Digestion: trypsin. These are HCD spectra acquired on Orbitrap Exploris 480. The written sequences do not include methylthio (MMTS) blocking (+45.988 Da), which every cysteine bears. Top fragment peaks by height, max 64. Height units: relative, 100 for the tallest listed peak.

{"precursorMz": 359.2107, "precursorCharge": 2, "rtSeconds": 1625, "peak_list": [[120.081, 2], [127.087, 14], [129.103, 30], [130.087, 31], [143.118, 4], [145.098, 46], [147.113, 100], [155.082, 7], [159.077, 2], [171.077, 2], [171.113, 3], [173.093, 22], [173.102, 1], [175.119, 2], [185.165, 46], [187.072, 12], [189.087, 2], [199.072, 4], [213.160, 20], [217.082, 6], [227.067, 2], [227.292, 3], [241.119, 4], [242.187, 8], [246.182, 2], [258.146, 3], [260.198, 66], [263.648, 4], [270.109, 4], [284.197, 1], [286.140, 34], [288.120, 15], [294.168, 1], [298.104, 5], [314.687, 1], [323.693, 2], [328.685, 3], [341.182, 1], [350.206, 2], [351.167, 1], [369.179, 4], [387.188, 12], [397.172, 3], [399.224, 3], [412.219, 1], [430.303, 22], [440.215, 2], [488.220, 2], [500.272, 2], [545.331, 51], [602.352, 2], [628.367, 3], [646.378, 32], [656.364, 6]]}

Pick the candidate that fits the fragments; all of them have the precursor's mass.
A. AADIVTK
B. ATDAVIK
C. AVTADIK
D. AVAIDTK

ATDAVIK, choice B.

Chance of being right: 95%
What each peak is: y1 147.113, y2 260.198, y4 430.303, y5 545.331, y6 646.378, y6++ 323.693, b2 173.093, b3 288.120, y1-H2O 129.103, y1-NH3 130.087, y2-H2O 242.187, y6-H2O 628.367, y6-H2O++ 314.687, b2-H2O 155.082, b3-H2O 270.109, b5-H2O 440.215, a2 145.098, parent-H2O++ 350.206, int(AV-CO) 143.118, int(DA-CO) 159.077, int(AV) 171.113, int(VI-CO) 185.165, int(DA) 187.072, int(TD-CO) 189.087, int(TD-H2O) 199.072, int(VI) 213.160, int(TD) 217.082, int(AVI) 284.197, int(DAV) 286.140, int(TDAV) 387.188, int(DAVI) 399.224